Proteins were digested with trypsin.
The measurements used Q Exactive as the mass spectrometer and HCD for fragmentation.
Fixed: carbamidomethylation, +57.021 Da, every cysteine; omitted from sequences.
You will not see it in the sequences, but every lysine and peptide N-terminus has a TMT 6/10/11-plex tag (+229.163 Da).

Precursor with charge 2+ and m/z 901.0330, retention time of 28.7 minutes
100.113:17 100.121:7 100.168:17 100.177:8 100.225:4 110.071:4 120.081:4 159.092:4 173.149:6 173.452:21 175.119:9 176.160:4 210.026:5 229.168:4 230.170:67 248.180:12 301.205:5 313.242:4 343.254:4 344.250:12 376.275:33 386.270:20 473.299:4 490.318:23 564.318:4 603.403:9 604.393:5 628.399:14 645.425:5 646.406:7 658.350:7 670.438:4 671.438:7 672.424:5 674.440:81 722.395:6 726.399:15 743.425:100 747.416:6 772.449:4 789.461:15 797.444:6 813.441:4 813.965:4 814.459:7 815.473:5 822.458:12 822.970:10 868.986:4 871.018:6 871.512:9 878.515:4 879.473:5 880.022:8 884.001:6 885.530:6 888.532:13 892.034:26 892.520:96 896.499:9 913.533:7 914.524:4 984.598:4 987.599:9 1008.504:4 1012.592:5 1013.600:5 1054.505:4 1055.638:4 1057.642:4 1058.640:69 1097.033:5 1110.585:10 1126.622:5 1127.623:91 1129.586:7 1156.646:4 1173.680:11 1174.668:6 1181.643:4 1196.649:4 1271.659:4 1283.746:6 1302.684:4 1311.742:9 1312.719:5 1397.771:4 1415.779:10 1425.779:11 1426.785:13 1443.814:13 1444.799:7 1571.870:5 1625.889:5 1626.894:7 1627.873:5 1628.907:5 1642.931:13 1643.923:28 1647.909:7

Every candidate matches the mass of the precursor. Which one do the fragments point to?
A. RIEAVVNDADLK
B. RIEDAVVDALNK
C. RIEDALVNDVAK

Selected: B, RIEDAVVDALNK. Counting the matched b and y ions gives 10 for A, 21 for B and 11 for C.

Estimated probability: 99%
Matched peaks: 230.170 (intact tag) | 376.275 (y1) | 386.270 (b1) | 473.299 (y2-NH3) | 490.318 (y2) | 564.318 (b8++) | 603.403 (y3) | 628.399 (b3) | 674.440 (y4) | 726.399 (b4-NH3) | 743.425 (b4) | 772.449 (y5-NH3) | 789.461 (y5) | 797.444 (b5-NH3) | 814.459 (b5) | 871.512 (y6-NH3) | 885.530 (a6) | 888.532 (y6) | 892.034 (p-H2O++) | 892.520 (p-NH3++) | 896.499 (b6-NH3) | 913.533 (b6) | 984.598 (a7) | 987.599 (y7) | 1012.592 (b7) | 1013.600 (b7 iso1) | 1058.640 (y8) | 1110.585 (b8-NH3) | 1127.623 (b8) | 1156.646 (y9-NH3) | 1173.680 (y9) | 1181.643 (b9-NH3) | 1283.746 (a10) | 1302.684 (y10) | 1311.742 (b10) | 1397.771 (y11-H2O) | 1415.779 (y11) | 1425.779 (b11) | 1426.785 (b11 iso1)